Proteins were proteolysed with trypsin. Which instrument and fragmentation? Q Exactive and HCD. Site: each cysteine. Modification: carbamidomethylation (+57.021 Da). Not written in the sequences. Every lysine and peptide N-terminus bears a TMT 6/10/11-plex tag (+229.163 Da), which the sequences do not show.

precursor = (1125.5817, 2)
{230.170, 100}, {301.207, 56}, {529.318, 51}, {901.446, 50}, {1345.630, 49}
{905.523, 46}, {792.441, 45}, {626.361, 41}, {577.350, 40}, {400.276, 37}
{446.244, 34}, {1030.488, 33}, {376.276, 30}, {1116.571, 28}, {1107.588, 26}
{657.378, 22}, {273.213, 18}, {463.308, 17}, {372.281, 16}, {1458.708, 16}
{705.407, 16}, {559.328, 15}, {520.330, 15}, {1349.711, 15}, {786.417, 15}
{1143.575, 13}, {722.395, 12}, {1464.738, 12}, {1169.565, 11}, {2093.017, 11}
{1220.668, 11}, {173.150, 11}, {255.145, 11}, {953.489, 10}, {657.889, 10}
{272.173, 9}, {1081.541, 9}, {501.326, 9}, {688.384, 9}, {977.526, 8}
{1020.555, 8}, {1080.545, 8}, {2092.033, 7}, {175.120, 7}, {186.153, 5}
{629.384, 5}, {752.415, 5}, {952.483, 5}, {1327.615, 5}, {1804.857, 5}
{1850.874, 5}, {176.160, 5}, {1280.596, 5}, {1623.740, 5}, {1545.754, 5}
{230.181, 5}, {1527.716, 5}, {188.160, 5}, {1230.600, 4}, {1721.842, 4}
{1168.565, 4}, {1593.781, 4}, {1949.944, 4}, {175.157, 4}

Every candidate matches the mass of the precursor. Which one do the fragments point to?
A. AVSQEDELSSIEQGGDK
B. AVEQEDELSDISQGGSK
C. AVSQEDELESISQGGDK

Choose B, AVEQEDELSDISQGGSK.

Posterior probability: 99%
Marked peaks: 376.276 [y1], 463.308 [y2], 520.330 [y3], 577.350 [y4], 705.407 [y5], 792.441 [y6], 905.523 [y7], 1020.555 [y8], 1107.588 [y9], 1220.668 [y10], 1349.711 [y11], 1464.738 [y12], 1593.781 [y13], 1721.842 [y14], 1850.874 [y15], 1949.944 [y16], 301.207 [b1], 400.276 [b2], 529.318 [b3], 657.378 [b4], 786.417 [b5], 901.446 [b6], 1030.488 [b7], 1143.575 [b8], 1230.600 [b9], 1345.630 [b10], 1458.708 [b11], 1545.754 [b12], 688.384 [y5-NH3], 1327.615 [b10-H2O], 273.213 [a1], 372.281 [a2], 501.326 [a3], 629.384 [a4], 1116.571 [parent-H2O++], 230.170 [cleaved tag]